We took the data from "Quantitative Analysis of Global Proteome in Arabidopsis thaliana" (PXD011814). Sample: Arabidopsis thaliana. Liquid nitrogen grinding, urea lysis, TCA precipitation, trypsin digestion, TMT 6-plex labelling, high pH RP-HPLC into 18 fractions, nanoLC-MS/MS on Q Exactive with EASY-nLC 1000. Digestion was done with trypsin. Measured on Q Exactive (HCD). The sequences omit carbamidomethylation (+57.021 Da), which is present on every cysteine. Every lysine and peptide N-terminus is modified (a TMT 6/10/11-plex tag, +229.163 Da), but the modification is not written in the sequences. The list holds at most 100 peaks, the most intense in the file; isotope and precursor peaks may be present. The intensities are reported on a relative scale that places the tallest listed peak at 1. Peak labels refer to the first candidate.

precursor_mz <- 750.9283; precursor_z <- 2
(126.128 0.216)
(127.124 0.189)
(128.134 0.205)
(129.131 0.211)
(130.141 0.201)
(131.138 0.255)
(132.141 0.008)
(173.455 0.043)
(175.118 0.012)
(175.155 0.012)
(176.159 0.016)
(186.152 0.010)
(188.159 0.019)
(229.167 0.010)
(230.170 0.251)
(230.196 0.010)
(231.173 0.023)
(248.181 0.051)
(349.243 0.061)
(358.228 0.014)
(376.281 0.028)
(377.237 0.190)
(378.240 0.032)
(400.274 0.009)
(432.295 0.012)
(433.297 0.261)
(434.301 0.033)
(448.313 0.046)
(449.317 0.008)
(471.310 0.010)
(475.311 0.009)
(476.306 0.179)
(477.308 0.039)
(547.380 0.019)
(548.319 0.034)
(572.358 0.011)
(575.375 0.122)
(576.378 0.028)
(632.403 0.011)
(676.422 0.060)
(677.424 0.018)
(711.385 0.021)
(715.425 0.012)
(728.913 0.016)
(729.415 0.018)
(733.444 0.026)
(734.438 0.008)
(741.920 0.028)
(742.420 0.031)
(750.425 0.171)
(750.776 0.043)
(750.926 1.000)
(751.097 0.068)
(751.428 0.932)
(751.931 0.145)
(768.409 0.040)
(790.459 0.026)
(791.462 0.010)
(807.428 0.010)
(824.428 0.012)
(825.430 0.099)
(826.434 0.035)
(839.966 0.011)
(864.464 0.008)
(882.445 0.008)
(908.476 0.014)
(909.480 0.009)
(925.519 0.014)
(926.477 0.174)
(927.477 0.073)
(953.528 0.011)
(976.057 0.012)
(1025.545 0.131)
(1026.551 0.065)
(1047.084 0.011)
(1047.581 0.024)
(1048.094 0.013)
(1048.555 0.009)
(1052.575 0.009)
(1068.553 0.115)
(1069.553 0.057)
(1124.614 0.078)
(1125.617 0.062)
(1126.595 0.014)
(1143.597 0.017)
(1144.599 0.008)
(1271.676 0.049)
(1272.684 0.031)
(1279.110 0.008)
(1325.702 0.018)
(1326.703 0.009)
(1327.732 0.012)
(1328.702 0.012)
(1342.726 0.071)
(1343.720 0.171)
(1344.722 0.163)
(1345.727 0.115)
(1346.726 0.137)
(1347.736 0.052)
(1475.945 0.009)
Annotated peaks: y2 at 433.297 | y3 at 548.319 | y4 at 711.385 | y5 at 768.409 | y6 at 825.430 | y7 at 926.477 | y8 at 1025.545 | y9 at 1124.614 | b1 at 377.237 | b2 at 476.306 | b3 at 575.375 | b4 at 676.422 | b5 at 733.444 | b6 at 790.459 | b7 at 953.528 | b8 at 1068.553 | a1 at 349.243 | a2 at 448.313 | a3 at 547.380 | parent-H2O²⁺ at 741.920 | parent²⁺ at 750.926 | whole tag at 230.170 | reporter ion at 126.128 | reporter ion at 127.124 | reporter ion at 128.134 | reporter ion at 129.131 | reporter ion at 130.141 | reporter ion at 131.138 | reporter ion 13C at 132.141 | whole tag 13C at 231.173 | b1 13C at 378.240 | y2 13C at 434.301 | a2 13C at 449.317 | b2 13C at 477.308 | b3 13C at 576.378 | b4 13C at 677.424 | parent-H2O²⁺ 13C at 742.420 | parent²⁺ 13C at 751.428 | parent²⁺ 13C2 at 751.931 | b6 13C at 791.462 | y6 13C at 826.434 | y7 13C at 927.477 | y8 13C at 1026.551 | b8 13C at 1069.553 | y9 13C at 1125.617
Candidate sequences:
- FVVTGGYDGK 0.99
Mods: only the fixed ones
Precursor error: +2.0 ppm